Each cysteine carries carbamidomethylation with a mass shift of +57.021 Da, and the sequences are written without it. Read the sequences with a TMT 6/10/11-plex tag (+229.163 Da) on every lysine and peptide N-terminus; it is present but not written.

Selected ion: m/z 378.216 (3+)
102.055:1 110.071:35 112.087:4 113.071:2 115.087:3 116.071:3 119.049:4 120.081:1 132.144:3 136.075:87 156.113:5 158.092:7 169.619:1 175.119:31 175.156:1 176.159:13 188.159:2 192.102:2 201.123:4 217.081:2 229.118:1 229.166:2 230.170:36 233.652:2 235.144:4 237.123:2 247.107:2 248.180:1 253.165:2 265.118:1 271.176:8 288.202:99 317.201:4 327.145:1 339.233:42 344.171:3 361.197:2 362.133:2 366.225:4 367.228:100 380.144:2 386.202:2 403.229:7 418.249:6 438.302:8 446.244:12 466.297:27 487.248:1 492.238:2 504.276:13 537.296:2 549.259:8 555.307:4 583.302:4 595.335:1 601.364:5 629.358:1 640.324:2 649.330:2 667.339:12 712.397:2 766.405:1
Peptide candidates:
#1 HVYTDIR: firm, 99%
Mods: only the fixed ones | Calculated mass: 1131.6239 Da | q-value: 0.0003 | Neutral mass: 1131.626 Da
Fragment ions:
175.119 → y1
288.202 → y2
403.229 → y3
504.276 → y4
667.339 → y5
766.405 → y6
367.228 → b1
466.297 → b2
233.652 → b2^2+
629.358 → b3
158.092 → y1-NH3
271.176 → y2-NH3
386.202 → y3-NH3
487.248 → y4-NH3
649.330 → y5-H2O
712.397 → b4-H2O
339.233 → a1
438.302 → a2
601.364 → a3
201.123 → internal-DI-CO
217.081 → internal-TD
229.118 → internal-DI
237.123 → internal-YT-CO
247.107 → internal-YT-H2O
265.118 → internal-YT
362.133 → internal-YTD-H2O
380.144 → internal-YTD
110.071 → immonium H
112.087 → immonium R-NH3
136.075 → immonium Y
230.170 → cleaved tag

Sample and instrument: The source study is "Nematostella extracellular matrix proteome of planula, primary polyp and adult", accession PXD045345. Material from Nematostella vectensis was analysed. Sample details: material: decellularized mesoglea (extracellular matrix). Proteolytic enzyme: trypsin. Tandem mass spectra were obtained on Q Exactive.